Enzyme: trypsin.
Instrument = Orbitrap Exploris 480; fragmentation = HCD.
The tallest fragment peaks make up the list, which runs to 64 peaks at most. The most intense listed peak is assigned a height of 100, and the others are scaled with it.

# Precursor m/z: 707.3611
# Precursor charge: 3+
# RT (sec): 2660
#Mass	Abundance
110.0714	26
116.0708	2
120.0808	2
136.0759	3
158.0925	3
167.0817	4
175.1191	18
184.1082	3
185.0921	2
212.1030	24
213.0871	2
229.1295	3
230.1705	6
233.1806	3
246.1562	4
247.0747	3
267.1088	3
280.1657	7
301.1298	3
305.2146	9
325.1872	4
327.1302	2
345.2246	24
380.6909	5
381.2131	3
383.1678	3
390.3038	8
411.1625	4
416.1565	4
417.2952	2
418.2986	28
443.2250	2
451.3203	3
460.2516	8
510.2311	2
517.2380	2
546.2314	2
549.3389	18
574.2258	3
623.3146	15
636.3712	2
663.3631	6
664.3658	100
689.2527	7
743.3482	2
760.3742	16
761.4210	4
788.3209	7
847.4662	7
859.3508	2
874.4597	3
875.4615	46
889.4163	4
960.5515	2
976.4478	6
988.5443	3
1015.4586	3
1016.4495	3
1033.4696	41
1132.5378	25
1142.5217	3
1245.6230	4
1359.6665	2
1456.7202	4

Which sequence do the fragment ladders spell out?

Precursor at m/z 707.3611 and 3+, hence neutral mass 2119.061 Da.

y series | from C-terminus | start H2O + H+ (19.018):
y1 175.1191: +156.1013 = R
y2 246.1562: +71.0371 = A
y3 345.2246: +99.0684 = V
y4 460.2516: +115.0270 = D
y5 623.3146: +163.0630 = Y
y6 760.3742: +137.0596 = H
y7 889.4163: +129.0421 = E
y8 976.4478: +87.0315 = S
y9 1033.4696: +57.0218 = G
y10 1132.5378: +99.0682 = V
y11 1245.6230: +113.0852 = L/I
y12 1359.6665: +114.0435 = N
y13 1456.7202: +97.0537 = P
From the final y ion to the whole peptide (MH+): 663.35 = a stretch of undetermined residues

b fragments, read from the N-terminus, starting with one proton (1.007):
b1 418.2986: +417.2913 = L/I with the terminal +304.21
b2 549.3389: +131.0403 = M
b3 664.3658: +115.0269 = D
b4 761.4210: +97.0552 = P
b5 875.4615: +114.0405 = N
b6 988.5443: +113.0828 = L/I

(+304.21)-IMDPNIVGSEHYDVAR matches; calculated mass 2119.069 Da. The mass differences alone cannot distinguish L from I.

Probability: 99%
Marked peaks:
| m/z | ion |
|---|---|
| 175.1191 | y1 |
| 246.1562 | y2 |
| 345.2246 | y3 |
| 460.2516 | y4 |
| 623.3146 | y5 |
| 760.3742 | y6 |
| 380.6909 | y6++ |
| 889.4163 | y7 |
| 976.4478 | y8 |
| 1033.4696 | y9 |
| 517.2380 | y9++ |
| 1132.5378 | y10 |
| 1245.6230 | y11 |
| 1359.6665 | y12 |
| 1456.7202 | y13 |
| 418.2986 | b1 |
| 549.3389 | b2 |
| 664.3658 | b3 |
| 761.4210 | b4 |
| 875.4615 | b5 |
| 988.5443 | b6 |
| 158.0925 | y1-NH3 |
| 229.1295 | y2-NH3 |
| 443.2250 | y4-NH3 |
| 743.3482 | y6-NH3 |
| 1015.4586 | y9-H2O |
| 1016.4495 | y9-NH3 |
| 390.3038 | a1 |
| 636.3712 | a3 |
| 847.4662 | a5 |
| 960.5515 | a6 |
| 184.1082 | int. PN-CO |
| 185.0921 | int. DP-CO |
| 212.1030 | int. PN |
| 213.0871 | int. DP |
| 247.0747 | int. MD |
| 267.1088 | int. EH |
| 301.1298 | int. HY |
| 325.1872 | int. PNI |
| 327.1302 | int. DPN |
| 411.1625 | int. GSEH |
| 416.1565 | int. HYD |
| 110.0714 | immonium H |
| 136.0759 | immonium Y |
| 305.2146 | whole tag |